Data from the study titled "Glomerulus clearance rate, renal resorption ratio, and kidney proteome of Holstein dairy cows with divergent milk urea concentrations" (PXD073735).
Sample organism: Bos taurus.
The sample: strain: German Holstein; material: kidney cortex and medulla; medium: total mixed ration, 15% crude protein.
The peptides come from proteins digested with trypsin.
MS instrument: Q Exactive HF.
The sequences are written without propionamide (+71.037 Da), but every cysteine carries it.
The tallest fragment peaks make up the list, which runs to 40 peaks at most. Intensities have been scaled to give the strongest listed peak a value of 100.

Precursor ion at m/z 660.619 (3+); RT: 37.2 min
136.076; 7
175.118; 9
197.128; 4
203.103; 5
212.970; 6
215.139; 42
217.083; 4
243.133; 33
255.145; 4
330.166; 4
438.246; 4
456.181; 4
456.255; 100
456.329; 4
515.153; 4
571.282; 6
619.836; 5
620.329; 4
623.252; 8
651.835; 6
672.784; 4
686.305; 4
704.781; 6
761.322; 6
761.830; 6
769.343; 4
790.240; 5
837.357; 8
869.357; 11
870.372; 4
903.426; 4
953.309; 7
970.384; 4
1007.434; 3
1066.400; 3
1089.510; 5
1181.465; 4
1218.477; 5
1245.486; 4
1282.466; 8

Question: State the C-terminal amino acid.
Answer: R = arginine.

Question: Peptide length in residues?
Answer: Residue count: 16.

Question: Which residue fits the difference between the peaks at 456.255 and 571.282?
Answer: The gap equals 115.027 and corresponds to aspartate (D), which has a residue mass of 115.027.

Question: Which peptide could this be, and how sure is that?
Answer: LETDLYCTHM[+15.9949]DDPSPR (99%)

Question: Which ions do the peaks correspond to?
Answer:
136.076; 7 immonium Y
175.118; 9 y1
197.128; 4 unknown
203.103; 5 unknown
212.970; 6 unknown
215.139; 42 a2
217.083; 4 int TD
243.133; 33 b2
255.145; 4 y2-17
330.166; 4 int TDL
438.246; 4 y4-18
456.181; 4 unknown
456.255; 100 y4
456.329; 4 unknown
515.153; 4 int HM[+15.9949]DD
571.282; 6 y5
619.836; 5 unknown
620.329; 4 unknown
623.252; 8 y10^2+
651.835; 6 unknown
672.784; 4 y11-64^2+
686.305; 4 y6
704.781; 6 y11^2+
761.322; 6 y12^2+
761.830; 6 y12^2+ isotope
769.343; 4 y7-64
790.240; 5 unknown
837.357; 8 y14-64^2+
869.357; 11 y14^2+
870.372; 4 unknown
903.426; 4 unknown
953.309; 7 unknown
970.384; 4 unknown
1007.434; 3 unknown
1066.400; 3 unknown
1089.510; 5 unknown
1181.465; 4 unknown
1218.477; 5 unknown
1245.486; 4 y10
1282.466; 8 unknown